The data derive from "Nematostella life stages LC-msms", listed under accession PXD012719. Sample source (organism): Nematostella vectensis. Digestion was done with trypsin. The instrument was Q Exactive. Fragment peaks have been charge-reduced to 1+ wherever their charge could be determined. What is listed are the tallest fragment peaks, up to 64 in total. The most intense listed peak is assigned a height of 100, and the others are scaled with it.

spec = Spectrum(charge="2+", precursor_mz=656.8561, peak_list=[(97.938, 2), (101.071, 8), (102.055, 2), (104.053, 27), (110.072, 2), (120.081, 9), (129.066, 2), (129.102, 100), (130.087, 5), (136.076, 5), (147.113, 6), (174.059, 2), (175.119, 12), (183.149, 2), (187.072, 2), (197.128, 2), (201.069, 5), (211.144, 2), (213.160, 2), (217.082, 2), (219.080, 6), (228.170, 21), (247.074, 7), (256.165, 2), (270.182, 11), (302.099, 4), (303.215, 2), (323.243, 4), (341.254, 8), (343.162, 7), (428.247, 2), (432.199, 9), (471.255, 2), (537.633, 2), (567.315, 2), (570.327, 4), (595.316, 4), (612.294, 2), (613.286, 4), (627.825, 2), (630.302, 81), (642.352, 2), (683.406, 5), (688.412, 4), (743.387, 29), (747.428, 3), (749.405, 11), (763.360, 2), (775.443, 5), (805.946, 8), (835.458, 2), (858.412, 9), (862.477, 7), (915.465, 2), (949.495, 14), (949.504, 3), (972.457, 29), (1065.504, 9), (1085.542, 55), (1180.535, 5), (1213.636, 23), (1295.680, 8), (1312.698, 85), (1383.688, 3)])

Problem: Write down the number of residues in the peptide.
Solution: Residues: 11.

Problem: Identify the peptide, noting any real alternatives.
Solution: VKLNDIPTPC[Carbamidomethyl]R
Estimated probability: 0.99

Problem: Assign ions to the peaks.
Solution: 175.119 y1 | 211.144 b2-NH3 | 228.170 b2 | 323.243 b3-H2O | 341.254 b3 | 343.162 internal LND | 432.199 y3 | 471.255 internal KLND | 570.327 b5 | 612.294 y5-H2O | 630.302 y5 | 683.406 b6 | 743.387 y6 | 858.412 y7 | 972.457 y8 | 1085.542 y9 | 1213.636 y10 | 1312.698 p

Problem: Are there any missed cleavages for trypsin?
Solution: 1, on the C-terminal side of K2.

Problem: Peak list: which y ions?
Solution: y1, y3, y5, y6, y7, y8, y9 and y10.